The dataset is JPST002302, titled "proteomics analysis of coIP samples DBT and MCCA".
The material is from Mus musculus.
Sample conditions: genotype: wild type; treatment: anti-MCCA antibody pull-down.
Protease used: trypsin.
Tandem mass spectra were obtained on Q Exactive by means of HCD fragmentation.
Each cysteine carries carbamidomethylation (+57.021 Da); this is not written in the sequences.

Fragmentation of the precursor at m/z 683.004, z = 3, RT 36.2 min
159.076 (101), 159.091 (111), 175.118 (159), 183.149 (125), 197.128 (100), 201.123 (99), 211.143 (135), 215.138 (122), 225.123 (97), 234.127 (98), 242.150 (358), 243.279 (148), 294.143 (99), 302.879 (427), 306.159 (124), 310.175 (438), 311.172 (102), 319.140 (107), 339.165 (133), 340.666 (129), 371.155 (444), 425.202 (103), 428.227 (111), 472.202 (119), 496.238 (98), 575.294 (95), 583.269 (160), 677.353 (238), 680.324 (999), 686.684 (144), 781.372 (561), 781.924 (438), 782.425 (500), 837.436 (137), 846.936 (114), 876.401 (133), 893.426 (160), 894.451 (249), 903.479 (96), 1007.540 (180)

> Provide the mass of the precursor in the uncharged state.
The expression (m/z − 1.00728) × 3 evaluates to 2045.990 Da.

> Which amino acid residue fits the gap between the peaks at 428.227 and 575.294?
The gap amounts to 147.067; the matching residue is phenylalanine (F) at residue mass 147.068.

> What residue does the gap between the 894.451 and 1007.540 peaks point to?
The peaks are 113.089 apart, matching leucine or isoleucine (L/I) with residue mass 113.084.

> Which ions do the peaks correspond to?
310.18,y2 +YK
425.20,y3 +D
496.24,y4 +A
583.27,y5 +S
680.32,y6 +P
340.67,y6²⁺
781.37,y7 +T
894.45,y8 +L
1007.54,y9 +L
242.15,b2 +IQ
428.23,b3 +W
575.29,b4 +F
893.43,b7 +FNG
225.12,b2-NH3
876.40,b7-NH3
159.08,internal SA
197.13,internal LT-H2O
215.14,internal LT
319.14,internal FNG
371.16,internal PSAD
159.09,immonium W

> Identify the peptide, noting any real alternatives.
IQWFFNGM[Oxidation]LLTPSADYK (near certain)

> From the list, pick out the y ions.
y2, y3, y4, y5, y6, y7, y8 and y9.

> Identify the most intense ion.
m/z 680.324 corresponds to y6, i.e. the last 6 residues (PSADYK), charge 1+.